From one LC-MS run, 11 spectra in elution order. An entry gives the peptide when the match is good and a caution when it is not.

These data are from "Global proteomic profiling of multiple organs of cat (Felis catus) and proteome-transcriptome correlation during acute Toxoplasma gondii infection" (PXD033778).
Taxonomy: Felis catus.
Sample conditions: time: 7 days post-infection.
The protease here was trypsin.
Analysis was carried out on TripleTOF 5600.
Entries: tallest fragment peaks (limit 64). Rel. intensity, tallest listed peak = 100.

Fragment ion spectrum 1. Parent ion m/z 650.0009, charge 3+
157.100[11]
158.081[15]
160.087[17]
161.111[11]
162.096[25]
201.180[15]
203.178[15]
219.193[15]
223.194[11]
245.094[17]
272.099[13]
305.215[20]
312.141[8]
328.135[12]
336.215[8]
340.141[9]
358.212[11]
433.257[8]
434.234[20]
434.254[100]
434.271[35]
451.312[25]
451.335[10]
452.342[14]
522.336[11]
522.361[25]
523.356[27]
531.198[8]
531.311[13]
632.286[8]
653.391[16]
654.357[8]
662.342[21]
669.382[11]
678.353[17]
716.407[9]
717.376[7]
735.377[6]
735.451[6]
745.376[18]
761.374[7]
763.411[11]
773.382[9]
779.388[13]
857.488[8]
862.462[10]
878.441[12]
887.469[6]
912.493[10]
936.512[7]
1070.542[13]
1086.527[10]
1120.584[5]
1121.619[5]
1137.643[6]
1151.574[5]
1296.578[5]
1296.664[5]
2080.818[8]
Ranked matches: {"(+304.21)-EPM(+15.99)TVSSDQMAK(+304.21)": "likely, 70%", "(+304.21)-EPMTVSSDQM(+15.99)AK(+304.21)": "long shot, 30%"}
The peaks do not settle the modification site.
Ions assigned for the first candidate: 434.254 b1 | 451.312 y1 | 522.361 y2 | 531.311 b2 | 653.391 y3 | 678.353 b3 | 761.374 b4-H2O | 779.388 b4 | 1070.542 y7

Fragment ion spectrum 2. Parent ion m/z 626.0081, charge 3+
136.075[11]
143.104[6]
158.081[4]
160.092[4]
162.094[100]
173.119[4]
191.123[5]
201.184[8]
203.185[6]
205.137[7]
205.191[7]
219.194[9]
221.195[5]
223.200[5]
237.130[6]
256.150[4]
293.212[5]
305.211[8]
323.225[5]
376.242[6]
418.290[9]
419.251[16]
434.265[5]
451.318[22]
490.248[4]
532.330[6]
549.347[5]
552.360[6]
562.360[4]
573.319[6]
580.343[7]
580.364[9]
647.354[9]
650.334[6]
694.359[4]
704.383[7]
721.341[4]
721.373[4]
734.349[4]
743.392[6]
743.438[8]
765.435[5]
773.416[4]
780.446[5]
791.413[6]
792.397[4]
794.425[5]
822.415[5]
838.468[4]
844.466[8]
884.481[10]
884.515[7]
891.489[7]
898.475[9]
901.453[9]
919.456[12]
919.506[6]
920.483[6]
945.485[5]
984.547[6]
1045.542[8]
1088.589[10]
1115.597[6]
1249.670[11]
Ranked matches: {"(+304.21)-LNDGSQITYEK(+304.21)": "near certain, 99%"}
Ions assigned: 136.075 Y immonium | 305.211 tag ion | 418.290 b1 | 451.318 y1 | 532.330 b2 | 562.360 y2-H2O | 580.364 y2 | 647.354 b3 | 704.383 b4 | 721.373 y10-NH3++ | 743.438 y3 | 773.416 b5-H2O | 791.413 b5 | 844.466 y4 | 901.453 b6-H2O | 919.456 b6 | 1115.597 b8-H2O

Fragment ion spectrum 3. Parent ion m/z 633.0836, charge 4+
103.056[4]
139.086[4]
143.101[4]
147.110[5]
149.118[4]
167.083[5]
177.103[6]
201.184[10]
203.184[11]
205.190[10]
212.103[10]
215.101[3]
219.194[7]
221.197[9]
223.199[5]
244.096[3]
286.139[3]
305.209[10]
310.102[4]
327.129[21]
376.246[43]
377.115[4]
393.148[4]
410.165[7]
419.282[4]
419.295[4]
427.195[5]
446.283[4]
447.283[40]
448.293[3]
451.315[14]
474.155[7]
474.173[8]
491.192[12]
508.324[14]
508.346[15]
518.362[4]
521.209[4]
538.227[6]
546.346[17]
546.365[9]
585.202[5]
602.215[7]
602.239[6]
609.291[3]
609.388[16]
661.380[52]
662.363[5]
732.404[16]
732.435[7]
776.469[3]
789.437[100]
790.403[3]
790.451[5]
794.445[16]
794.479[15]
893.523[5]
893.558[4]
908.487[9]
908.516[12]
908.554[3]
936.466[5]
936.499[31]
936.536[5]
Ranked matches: {"(+304.21)-AAVDAGFVPNDM(+15.99)QVGQTGK(+304.21)": "near certain, 99%"}
Ions assigned: 212.103 int(PN) | 215.101 int(VD) | 286.139 int(AVD) | 305.209 tag ion | 327.129 int(PND) | 376.246 b1 | 419.295 a2 | 447.283 b2 | 451.315 y1 | 508.346 y2 | 518.362 a3 | 546.346 b3 | 609.388 y3 | 661.380 b4 | 732.404 b5 | 776.469 y5-H2O | 789.437 b6 | 794.479 y5 | 893.523 y6 | 936.499 b7

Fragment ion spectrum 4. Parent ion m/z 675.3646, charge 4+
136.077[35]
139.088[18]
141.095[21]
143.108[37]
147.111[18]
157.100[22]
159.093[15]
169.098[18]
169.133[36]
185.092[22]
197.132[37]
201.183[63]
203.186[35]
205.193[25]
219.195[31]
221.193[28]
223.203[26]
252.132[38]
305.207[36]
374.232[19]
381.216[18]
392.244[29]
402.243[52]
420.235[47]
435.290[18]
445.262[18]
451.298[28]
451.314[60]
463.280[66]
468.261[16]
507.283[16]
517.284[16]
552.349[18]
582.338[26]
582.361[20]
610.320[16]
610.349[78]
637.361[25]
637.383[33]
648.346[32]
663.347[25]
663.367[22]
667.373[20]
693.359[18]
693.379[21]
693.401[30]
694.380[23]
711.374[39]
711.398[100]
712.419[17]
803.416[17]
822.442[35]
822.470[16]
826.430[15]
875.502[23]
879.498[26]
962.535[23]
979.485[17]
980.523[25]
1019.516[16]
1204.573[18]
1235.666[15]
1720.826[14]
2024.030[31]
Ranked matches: {"(+304.21)-SAFTPATATGSSPSPVLGQGEK(+304.21)": "very likely, 90%"}
Ions assigned: 392.244 b1 | 435.290 a2 | 445.262 b2-H2O | 451.314 y1 | 463.280 b2 | 582.361 a3 | 610.349 b3 | 637.383 y3 | 693.379 b4-H2O | 711.398 b4 | 822.470 y5 | 879.498 b6 | 962.535 b7-H2O | 980.523 b7

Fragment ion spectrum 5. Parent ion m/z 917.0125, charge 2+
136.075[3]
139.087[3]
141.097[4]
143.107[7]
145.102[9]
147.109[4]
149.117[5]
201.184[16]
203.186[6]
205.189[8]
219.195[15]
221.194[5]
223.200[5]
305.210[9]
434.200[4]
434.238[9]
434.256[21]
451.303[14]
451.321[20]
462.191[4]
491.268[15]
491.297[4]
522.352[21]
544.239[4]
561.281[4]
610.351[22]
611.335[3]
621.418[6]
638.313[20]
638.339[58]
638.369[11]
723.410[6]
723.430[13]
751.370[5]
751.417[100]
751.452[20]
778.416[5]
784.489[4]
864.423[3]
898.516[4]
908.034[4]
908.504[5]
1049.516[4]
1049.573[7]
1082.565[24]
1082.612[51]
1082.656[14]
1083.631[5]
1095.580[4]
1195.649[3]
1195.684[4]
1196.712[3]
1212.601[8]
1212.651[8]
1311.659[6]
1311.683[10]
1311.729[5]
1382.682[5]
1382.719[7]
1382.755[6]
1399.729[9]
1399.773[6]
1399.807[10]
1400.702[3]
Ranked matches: {"(+304.21)-EGFIPSNYVAK(+304.21)": "near certain, 99%"}
Ions assigned: 136.075 Y immonium | 305.210 tag ion | 434.256 b1 | 451.321 y1 | 491.268 b2 | 522.352 y2 | 610.351 a3 | 621.418 y3 | 638.339 b3 | 723.430 a4 | 751.417 b4 | 784.489 y4 | 898.516 y5 | 908.034 p-H2O++ | 908.504 p-NH3++ | 1049.573 b7 | 1082.612 y7 | 1195.684 y8 | 1212.601 b8 | 1311.683 b9 | 1382.719 b10 | 1382.755 y10-NH3 | 1399.773 y10

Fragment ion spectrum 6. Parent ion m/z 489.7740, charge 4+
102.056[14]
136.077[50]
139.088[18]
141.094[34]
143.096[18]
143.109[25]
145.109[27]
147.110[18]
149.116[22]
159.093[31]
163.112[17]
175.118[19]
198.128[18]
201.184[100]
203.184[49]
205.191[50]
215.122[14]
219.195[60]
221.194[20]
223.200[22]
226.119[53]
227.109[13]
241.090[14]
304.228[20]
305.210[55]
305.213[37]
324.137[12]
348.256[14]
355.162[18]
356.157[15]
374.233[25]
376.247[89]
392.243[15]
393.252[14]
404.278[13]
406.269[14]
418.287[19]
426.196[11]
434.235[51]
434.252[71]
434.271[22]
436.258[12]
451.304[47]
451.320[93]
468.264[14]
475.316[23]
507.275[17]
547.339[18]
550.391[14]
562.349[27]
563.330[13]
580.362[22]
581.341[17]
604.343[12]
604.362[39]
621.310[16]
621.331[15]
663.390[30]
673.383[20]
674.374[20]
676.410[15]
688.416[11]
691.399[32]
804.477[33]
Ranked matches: {"(+304.21)-ELGSLPQEAFEK(+304.21)": "near certain, 99%"}
Ions assigned: 102.056 E immonium | 305.213 tag ion | 355.162 int(PQE) | 426.196 int(PQEA) | 434.252 b1 | 451.320 y1 | 547.339 b2 | 562.349 y2-H2O | 563.330 y2-NH3 | 580.362 y2 | 604.362 b3 | 673.383 b4-H2O | 691.399 b4 | 804.477 b5

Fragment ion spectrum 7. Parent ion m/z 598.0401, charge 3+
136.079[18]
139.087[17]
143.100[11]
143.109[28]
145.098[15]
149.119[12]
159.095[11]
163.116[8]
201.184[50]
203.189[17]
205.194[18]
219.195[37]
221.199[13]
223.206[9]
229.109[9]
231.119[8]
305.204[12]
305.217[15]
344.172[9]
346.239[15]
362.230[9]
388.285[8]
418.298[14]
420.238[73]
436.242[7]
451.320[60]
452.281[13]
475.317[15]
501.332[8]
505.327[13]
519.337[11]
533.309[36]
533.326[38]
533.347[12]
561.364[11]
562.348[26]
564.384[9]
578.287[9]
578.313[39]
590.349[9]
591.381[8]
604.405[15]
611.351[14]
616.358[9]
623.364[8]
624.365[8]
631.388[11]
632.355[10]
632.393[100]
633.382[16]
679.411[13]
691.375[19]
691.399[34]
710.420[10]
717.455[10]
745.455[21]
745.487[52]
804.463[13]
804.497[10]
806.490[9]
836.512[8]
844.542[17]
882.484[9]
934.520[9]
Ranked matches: {"(+304.21)-DLVIVAANLQK(+304.21)": "near certain, 99%"}
Ions assigned: 420.238 b1 | 451.320 y1 | 505.327 a2 | 533.326 b2 | 561.364 y2-H2O | 562.348 y2-NH3 | 604.405 a3 | 632.393 b3 | 745.487 b4 | 806.490 y4 | 844.542 b5

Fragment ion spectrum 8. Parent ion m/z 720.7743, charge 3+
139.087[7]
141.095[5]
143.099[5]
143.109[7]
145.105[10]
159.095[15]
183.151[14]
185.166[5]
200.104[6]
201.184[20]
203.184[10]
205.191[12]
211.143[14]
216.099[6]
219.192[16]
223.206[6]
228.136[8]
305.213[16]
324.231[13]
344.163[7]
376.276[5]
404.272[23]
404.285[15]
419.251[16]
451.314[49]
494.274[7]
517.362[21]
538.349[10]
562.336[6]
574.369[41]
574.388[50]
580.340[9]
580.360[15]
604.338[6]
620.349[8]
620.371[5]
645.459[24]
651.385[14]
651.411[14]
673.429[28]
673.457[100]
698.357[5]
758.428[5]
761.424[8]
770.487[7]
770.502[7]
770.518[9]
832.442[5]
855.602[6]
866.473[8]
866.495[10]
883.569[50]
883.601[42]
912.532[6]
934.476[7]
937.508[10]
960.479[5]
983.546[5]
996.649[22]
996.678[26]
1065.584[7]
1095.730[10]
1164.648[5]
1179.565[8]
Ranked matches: {"(+304.21)-VLGVPIIVQASQAEK(+304.21)": "near certain, 99%"}
Ions assigned: 305.213 tag ion | 324.231 int(PII) | 404.285 b1 | 451.314 y1 | 517.362 b2 | 574.388 b3 | 580.360 y2 | 645.459 a4 | 673.457 b4 | 770.502 b5 | 855.602 a6 | 866.495 y5 | 883.601 b6 | 937.508 y6 | 996.678 b7 | 1065.584 y7 | 1095.730 b8 | 1164.648 y8

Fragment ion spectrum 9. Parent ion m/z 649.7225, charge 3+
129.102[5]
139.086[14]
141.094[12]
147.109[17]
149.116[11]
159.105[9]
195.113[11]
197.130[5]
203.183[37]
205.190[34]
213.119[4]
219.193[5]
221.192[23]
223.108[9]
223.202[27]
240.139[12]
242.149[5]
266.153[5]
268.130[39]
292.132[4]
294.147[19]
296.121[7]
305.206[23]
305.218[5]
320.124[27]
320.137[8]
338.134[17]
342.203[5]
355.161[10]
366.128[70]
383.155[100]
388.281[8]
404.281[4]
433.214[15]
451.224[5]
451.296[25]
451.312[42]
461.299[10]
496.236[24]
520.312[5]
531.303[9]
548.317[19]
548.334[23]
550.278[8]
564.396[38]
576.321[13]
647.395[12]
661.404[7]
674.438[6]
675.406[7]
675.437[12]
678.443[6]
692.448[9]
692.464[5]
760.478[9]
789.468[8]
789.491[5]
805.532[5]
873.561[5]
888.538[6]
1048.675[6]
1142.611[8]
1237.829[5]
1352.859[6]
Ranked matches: {"(+304.21)-VLGNM(+15.99)VHAIQIK(+304.21)": "very likely, 90%"}
Ions assigned: 404.281 b1 | 451.312 y1 | 548.334 y7-NH3++ | 564.396 y2 | 674.438 y3-H2O | 675.437 y3-NH3 | 692.464 y3 | 805.532 y4 | 1142.611 b8

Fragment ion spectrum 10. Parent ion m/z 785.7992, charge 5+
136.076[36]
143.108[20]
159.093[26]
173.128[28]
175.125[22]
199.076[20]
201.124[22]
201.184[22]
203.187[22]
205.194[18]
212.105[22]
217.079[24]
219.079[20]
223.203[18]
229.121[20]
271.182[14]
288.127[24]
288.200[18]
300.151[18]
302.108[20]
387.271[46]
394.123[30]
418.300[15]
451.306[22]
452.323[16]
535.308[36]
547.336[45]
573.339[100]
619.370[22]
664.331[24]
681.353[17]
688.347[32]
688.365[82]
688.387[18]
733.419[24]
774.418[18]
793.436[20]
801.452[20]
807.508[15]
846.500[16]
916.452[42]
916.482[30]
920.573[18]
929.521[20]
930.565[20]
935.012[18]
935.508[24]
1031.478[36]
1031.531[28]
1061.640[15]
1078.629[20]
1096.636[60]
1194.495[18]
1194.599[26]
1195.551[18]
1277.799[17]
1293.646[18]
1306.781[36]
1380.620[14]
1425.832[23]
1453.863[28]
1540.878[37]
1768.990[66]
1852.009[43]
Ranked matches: {"(+304.21)-TEEK(+304.21)PIFSLDTVASAESMSVYDDIDADVLR": "very likely, 90%"}
Ions assigned: 136.076 Y immonium | 173.128 int(SL-CO) | 201.124 int(SL) | 219.079 int(SM) | 229.121 int(LD) | 271.182 y2-NH3 | 288.200 y2 | 387.271 y3 | 394.123 int(YDD) | 535.308 b2 | 573.339 y5 | 688.365 y6 | 801.452 y7 | 916.482 y8 | 935.508 b11++ | 1078.629 b4-H2O | 1096.636 b4 | 1293.646 y11 | 1306.781 b6 | 1453.863 b7 | 1540.878 b8 | 1768.990 b10 | 1852.009 b11-H2O

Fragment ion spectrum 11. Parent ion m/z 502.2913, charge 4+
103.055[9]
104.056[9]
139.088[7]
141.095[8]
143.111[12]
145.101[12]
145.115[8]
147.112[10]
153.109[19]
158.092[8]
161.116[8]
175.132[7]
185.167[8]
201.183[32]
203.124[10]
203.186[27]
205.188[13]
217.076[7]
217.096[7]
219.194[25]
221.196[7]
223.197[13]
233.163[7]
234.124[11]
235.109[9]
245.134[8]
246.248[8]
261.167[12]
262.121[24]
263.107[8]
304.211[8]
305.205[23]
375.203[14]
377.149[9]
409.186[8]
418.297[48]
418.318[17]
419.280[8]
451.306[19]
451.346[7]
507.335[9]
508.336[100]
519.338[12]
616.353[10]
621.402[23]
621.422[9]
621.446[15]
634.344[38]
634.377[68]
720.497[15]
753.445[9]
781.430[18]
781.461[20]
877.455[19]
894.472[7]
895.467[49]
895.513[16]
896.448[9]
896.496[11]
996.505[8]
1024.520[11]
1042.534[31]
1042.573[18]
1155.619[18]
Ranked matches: {"(+304.21)-LTDFNFLMVLGK(+304.21)": "near certain, 99%"}
Ions assigned: 409.186 int(FNF) | 418.297 b1 | 451.306 y1 | 508.336 y2 | 519.338 b2 | 616.353 b3-H2O | 621.422 y3 | 634.377 b3 | 720.497 y4 | 781.430 b4 | 877.455 b5-H2O | 895.467 b5 | 1024.520 b6-H2O | 1042.534 b6 | 1155.619 b7